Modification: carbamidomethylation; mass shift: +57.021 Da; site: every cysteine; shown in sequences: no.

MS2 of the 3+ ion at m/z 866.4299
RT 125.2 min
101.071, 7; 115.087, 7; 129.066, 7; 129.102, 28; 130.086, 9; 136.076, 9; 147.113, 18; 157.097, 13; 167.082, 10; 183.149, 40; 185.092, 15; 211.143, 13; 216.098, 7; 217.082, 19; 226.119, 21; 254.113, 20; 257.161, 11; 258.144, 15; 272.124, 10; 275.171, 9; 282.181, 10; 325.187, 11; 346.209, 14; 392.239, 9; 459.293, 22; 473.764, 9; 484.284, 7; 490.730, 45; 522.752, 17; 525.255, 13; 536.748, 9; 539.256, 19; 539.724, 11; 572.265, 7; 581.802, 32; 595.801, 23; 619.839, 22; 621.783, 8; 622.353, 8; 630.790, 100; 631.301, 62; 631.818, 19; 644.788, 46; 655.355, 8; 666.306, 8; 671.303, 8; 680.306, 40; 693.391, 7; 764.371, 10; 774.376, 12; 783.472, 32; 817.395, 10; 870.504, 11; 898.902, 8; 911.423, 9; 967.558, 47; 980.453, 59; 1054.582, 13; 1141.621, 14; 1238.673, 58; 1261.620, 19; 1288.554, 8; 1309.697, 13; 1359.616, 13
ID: TDSQSVRHS[Phospho]PIAPSSPSPQVLAQK (0.95)
Modifications: phosphorylation on S9; Elemental formula: C107H178N33O40P; Monoisotopic mass: 2596.2646 Da; Mass error: +1.2 ppm; Source protein: Inner centromere protein (INCENP, Q9NQS7); Species: Homo sapiens; Residues whose order the peaks leave open: T1-D2, S3-R7, H8-S9, P10-I11, P18-V20
Peak assignments: 147.113 -> y1; 275.171 -> y2; 346.209 -> y3; 459.293 -> y4; 783.472 -> y7; 392.239 -> y7²⁺; 870.504 -> y8; 967.558 -> y9; 484.284 -> y9²⁺; 1054.582 -> y10; 1141.621 -> y11; 1238.673 -> y12; 619.839 -> y12²⁺; 655.355 -> y13²⁺; 217.082 -> b2; 774.376 -> b7; 539.724 -> b9²⁺; 644.788 -> b11²⁺; 1359.616 -> b12; 680.306 -> b12²⁺; 129.102 -> y1-H2O; 130.086 -> y1-NH3; 257.161 -> y2-H2O; 258.144 -> y2-NH3; 980.453 -> b9-H3PO4; 490.730 -> b9-H3PO4²⁺; 539.256 -> b10-H3PO4²⁺; 595.801 -> b11-H3PO4²⁺; 1261.620 -> b12-H3PO4; 671.303 -> b12-H2O²⁺; 898.902 -> b17-H2O²⁺; 157.097 -> internal PS-CO; 167.082 -> internal PS-H2O; 183.149 -> internal PI-CO; 185.092 -> internal PS; 211.143 -> internal PI; 216.098 -> internal SQ; 226.119 -> internal PQ; 254.113 -> internal PSS-H2O; 272.124 -> internal PSS; 282.181 -> internal PIA; 325.187 -> internal PQV; 622.353 -> internal PSPQVL; 101.071 -> imm(Q)

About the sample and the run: Species of origin: Homo sapiens. Phosphoproteomics of human multiple myeloma cell lines to study RAS-related signaling. Here two lines, MM.1S and AMO-1, are profiled in three biological replicates each, label-free. Sample conditions: health: multiple myeloma; strain: AMO-1; extract: phosphopeptide enrichment (Fe3+-IMAC). Protein cleavage by trypsin. The fragmentation method was HCD, and the measurements were made on Q Exactive Plus.